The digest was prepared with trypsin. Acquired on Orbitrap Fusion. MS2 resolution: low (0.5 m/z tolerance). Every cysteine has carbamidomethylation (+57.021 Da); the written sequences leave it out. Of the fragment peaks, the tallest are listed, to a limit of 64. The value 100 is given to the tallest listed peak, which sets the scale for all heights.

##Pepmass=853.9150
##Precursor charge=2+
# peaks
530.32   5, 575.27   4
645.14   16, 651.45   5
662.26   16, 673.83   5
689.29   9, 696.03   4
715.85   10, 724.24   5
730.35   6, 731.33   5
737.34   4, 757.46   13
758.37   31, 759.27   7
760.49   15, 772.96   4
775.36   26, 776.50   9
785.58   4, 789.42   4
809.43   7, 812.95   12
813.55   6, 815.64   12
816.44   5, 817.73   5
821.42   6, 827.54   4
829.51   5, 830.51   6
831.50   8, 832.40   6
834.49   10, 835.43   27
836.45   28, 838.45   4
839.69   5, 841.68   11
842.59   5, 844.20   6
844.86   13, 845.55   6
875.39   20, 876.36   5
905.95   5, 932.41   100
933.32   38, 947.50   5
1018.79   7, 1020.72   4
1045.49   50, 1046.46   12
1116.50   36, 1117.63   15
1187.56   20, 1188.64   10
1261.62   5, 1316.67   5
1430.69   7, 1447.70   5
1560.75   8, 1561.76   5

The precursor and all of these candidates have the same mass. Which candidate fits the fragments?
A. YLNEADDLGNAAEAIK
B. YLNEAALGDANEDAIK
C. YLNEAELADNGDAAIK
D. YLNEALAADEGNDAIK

Choose B, YLNEAALGDANEDAIK.

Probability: 99%
Ion assignments: y5 575.27 | b6-17 645.14 | b6 662.26 | y6 689.29 | y14^2 715.85 | b7-18 757.46 | b7-17 758.37 | b7-17 iso1 759.27 | y7 760.49 | b7 775.36 | b7 iso1 776.50 | b8 832.40 | precursor-18^2 844.86 | y8 875.39 | y8 iso1 876.36 | y9 932.41 | y9 iso1 933.32 | b9 947.50 | y10 1045.49 | y10 iso1 1046.46 | y11 1116.50 | y11 iso1 1117.63 | y12 1187.56 | y12 iso1 1188.64 | b12 1261.62 | y13 1316.67 | y14 1430.69 | b14 1447.70 | b15 1560.75 | b15 iso1 1561.76